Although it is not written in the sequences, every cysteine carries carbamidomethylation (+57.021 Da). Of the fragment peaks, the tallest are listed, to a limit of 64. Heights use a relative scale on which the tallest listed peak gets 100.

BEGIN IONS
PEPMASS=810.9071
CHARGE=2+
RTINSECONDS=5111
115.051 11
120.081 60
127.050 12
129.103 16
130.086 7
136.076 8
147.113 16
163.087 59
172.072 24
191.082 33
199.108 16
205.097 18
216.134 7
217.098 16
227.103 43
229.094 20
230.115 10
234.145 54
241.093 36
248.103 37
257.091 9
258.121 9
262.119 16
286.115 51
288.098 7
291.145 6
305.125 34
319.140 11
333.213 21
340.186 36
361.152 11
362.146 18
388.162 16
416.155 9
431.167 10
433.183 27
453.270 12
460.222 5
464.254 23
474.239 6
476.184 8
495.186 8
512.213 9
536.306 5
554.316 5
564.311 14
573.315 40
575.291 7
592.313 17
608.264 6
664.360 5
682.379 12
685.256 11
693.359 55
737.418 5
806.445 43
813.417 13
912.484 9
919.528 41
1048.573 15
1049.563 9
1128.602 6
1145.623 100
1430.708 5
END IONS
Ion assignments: 147.11 -> y1 +K, 234.15 -> y2 +S, 333.21 -> y3 +V, 464.25 -> y4 +M, 592.31 -> y5 +Q, 693.36 -> y6 +T, 806.45 -> y7 +L, 919.53 -> y8 +L, 1048.57 -> y9 +E, 1145.62 -> y10 +P, 573.32 -> y10^2+, 191.08 -> b1 +(carb)-F, 248.10 -> b2 +G, 305.13 -> b3 +G, 362.15 -> b4 +G, 476.18 -> b5 +N, 129.10 -> y1-H2O, 130.09 -> y1-NH3, 216.13 -> y2-H2O, 575.29 -> y5-NH3, 1128.60 -> y10-NH3, 564.31 -> y10-H2O^2+, 685.26 -> b7-NH3, 163.09 -> a1, 115.05 -> int(GG), 172.07 -> int(GN), 199.11 -> int(PE-CO), 227.10 -> int(PE), 229.09 -> int(GGN), 230.12 -> int(TQ), 286.12 -> int(GGGN), 340.19 -> int(PEL), 361.15 -> int(TQM), 453.27 -> int(PELL), 460.22 -> int(TQMV), 474.24 -> int(LTQM), 554.32 -> int(PELLT), 682.38 -> int(PELLTQ), 120.08 -> F immonium
Match: (carb)-FGGGNPELLTQMVSK - 0.99
PTMs: carbamylation on the N-terminus | Chemical formula: C70H113N19O23S | Theoretical neutral mass: 1619.7977 Da | Intensity explained: 78% | Backbone bonds with an ion: 14 of 14 | Protein match: Trifunctional enzyme subunit alpha, mitochondrial (HADHA, P40939) | Measured neutral mass: 1619.800 Da

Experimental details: Organism: Homo sapiens. The sample: material: liver tissue; method: LC-MS/MS, Q Exactive HF. Proteins were subjected to digestion with trypsin. The technique used to fragment the peptides was HCD.